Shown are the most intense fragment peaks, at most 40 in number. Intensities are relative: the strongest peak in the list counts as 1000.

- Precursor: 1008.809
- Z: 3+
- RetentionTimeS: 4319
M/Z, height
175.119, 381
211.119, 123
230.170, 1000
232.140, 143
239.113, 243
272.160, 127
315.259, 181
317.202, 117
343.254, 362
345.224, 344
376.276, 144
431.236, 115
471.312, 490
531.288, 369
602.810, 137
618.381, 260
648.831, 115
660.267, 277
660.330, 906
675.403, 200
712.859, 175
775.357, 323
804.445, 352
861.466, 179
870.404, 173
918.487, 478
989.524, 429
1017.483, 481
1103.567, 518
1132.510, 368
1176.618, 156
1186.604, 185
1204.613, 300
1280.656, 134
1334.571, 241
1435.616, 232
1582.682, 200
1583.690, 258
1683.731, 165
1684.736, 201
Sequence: [TMT6plex]-LQFGEGGANTHTFTSDDLEDEGEIGR
Confidence in the match: 99%
Alternative assignments: none close
Mods: a TMT 6/10/11-plex tag on the N-terminus
Chemical formula: C125[13C]4H195N34[15N]O49
Bond coverage: 22 of 25
Taxon: Drosophila melanogaster
Observed mass: 3023.405 Da
Order taken from the database: S15-D16, L18-E19, G22-E23
Marked peaks:
y1 175.12
y2 232.14
y3 345.22
y5 531.29
y6 660.33
y7 775.36
y9 1017.48
y10 1132.51
y12 1334.57
y13 1435.62
y14 1582.68
y15 1683.73
b1 343.25
b2 471.31
b3 618.38
b4 675.40
b5 804.45
b6 861.47
b7 918.49
b8 989.52
b9 1103.57
b10 1204.61
b10-18 1186.60
b12-18^2+ 712.86
a1 315.26
a10 1176.62
internal TH-28 211.12
internal TH 239.11
cleaved tag 230.17
y14 iso1 1583.69
y15 iso1 1684.74

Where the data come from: Organism(s): Drosophila melanogaster. The sample: run type: fraction series; strain: w1118; material: thorax (skeletal muscle), male; mixed conditions: age 1 week and 8 weeks; fraction: 10. Enzymatic digestion was performed using trypsin. Instrument used: Orbitrap Fusion. Fragmentation used: HCD.